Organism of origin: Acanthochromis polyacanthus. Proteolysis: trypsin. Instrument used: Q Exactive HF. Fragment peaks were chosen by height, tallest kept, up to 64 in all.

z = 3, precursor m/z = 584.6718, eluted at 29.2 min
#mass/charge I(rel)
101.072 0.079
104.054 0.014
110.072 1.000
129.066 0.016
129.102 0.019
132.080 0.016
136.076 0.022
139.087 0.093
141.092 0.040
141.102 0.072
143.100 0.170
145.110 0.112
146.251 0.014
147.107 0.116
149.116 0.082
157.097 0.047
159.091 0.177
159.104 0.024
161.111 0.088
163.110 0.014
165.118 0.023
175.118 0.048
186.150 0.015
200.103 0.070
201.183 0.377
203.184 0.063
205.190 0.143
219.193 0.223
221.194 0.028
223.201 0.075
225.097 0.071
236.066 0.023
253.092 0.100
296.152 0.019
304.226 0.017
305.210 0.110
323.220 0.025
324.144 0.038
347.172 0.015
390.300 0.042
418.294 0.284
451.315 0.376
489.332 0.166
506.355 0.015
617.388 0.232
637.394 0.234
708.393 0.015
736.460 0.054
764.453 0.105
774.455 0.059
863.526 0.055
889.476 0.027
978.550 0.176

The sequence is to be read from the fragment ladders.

Precursor record: m/z 584.6718 | charge 3+ | neutral mass 1750.994 Da.

y series read C-terminus first; origin at water plus a proton (19.018):
y1 451.315: +432.297 = K(+304.21)
y2 637.394: +186.079 = W
y3 774.455: +137.061 = H
y4 889.476: +115.021 = D
What is left from the last y ion to MH+: 862.52 = an open gap

b series from the N-terminal end, starting value H+ (1.007):
b1 418.294: +417.287 = L/I with the terminal +304.21
b2 489.332: +71.038 = A
b3 617.388: +128.056 = Q
b4 764.453: +147.065 = F
b5 863.526: +99.073 = V
b6 978.550: +115.024 = D
The whole peptide (MH+ - H2O) lies 755.44 above the last b ion, matching an open gap

The sequence assigned to this spectrum is [iTRAQ8plex]-LAQFVDHWK[iTRAQ8plex], and its computed mass is 1750.998 Da. The mass differences alone cannot distinguish L from I.

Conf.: 0.99
Fragment annotation: immonium Q = 101.072, immonium H = 110.072, immonium W = 159.091, internal AQ = 200.103, internal DH-CO = 225.097, internal DH = 253.092, intact tag = 305.210, internal HW = 324.144, internal AQF = 347.172, a1+ = 390.300, b1+ = 418.294, y1+ = 451.315, b2+ = 489.332, b3+ = 617.388, y2+ = 637.394, a4+ = 736.460, b4+ = 764.453, y3+ = 774.455, b5+ = 863.526, y4+ = 889.476, b6+ = 978.550